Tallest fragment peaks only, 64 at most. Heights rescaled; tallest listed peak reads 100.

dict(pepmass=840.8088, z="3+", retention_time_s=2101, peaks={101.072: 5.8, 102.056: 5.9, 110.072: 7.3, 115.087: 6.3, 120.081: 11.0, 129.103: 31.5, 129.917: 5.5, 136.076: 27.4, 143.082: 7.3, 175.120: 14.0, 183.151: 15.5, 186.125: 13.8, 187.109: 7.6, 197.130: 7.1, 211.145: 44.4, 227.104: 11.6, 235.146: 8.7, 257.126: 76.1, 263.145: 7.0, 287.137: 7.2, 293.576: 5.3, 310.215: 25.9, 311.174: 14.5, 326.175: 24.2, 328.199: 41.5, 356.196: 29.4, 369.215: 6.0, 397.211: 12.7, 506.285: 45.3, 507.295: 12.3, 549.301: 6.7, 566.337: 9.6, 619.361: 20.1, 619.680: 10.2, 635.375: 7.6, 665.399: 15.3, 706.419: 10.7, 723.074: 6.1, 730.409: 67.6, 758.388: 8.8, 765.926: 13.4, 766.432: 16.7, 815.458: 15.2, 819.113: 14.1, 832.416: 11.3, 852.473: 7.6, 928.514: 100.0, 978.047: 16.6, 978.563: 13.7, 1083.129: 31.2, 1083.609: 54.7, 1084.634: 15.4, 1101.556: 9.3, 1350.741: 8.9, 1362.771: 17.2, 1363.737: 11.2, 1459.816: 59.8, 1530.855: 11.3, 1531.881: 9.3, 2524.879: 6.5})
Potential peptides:
1. AANVPLVPEVAPPEEIFKLPPHR	99%
Modifications: none; Elemental formula: C118H186N30O31; Mass error: +5.8 ppm; Intensity explained: 71%; Cleavages seen: 12 of 22; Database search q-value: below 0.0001; Source protein: Putative pyruvate, phosphate dikinase regulatory protein (SAMN02745219_00018, A0A1M6A5T5); Position in protein: 187-209; Order not shown by the fragments: P5-L6, P8-E9, P13-K18, P20-H22
Fragment ions:
175.120: y1
506.285: y4
619.361: y5
1362.771: y11
1459.816: y12
730.409: y12++
1530.855: y13
765.926: y13++
815.458: y14++
928.514: y16++
978.047: y17++
1083.129: y19++
143.082: b2
257.126: b3
356.196: b4
566.337: b6
665.399: b7
549.301: b6-NH3
115.087: a2
328.199: a4
183.151: int(PL-CO)
197.130: int(VP)
211.145: int(PL)
227.104: int(PE)
310.215: int(VPL)
311.174: int(NVP)
326.175: int(VPE)
397.211: int(PEVA)
635.375: int(PLVPEV)
102.056: imm(E)
110.072: imm(H)
120.081: imm(F)
766.432: y13++ iso1

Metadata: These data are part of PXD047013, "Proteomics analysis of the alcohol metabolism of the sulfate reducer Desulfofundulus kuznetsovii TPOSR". This sample is of Desulfofundulus sp. TPOSR origin. Recorded for this sample: strain: TPOSR (DSM 110707); genome: GCF_011393055.1; material: cells; treatment: lactate (20 mM) as electron donor; time: mid-exponential phase. The digest was prepared with trypsin. Acquisition details: instrument Orbitrap Exploris 480, fragmentation HCD.